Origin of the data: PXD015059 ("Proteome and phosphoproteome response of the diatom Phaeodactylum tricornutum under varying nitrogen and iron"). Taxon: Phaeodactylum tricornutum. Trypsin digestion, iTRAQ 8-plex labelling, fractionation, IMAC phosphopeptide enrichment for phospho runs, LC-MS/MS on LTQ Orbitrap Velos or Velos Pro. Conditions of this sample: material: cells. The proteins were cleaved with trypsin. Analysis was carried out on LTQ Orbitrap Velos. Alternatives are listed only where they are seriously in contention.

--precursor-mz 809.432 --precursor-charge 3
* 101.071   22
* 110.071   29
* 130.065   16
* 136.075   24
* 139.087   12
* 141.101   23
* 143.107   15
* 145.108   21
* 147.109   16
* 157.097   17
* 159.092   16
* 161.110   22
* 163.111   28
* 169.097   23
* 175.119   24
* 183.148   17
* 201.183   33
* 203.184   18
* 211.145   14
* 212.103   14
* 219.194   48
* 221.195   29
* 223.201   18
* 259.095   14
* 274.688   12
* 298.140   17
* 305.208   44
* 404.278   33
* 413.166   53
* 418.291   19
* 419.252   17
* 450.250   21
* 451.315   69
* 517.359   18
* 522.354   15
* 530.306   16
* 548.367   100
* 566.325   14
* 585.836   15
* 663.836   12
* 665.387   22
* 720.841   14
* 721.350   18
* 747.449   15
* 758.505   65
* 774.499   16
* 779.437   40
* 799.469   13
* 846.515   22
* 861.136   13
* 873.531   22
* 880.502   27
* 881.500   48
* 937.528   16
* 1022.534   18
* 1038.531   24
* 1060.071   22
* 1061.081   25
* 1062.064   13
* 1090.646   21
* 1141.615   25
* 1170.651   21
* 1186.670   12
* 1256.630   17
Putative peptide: (itraq8)-NFVNW(ox)GFAPAEDPLPK(itraq8) (70%); or other (30%)
Observed mass: 2425.274 Da
Labelled peaks: 159.092 is imm. W | 274.688 is y2++ | 298.140 is PAE internal | 413.166 is PAED internal | 419.252 is b1 | 451.315 is y1 | 548.367 is y2 | 566.325 is b2 | 585.836 is y8++ | 665.387 is b3 | 758.505 is y4 | 779.437 is b4 | 873.531 is y5 | 1038.531 is b6 | 1170.651 is y8 | 1256.630 is b8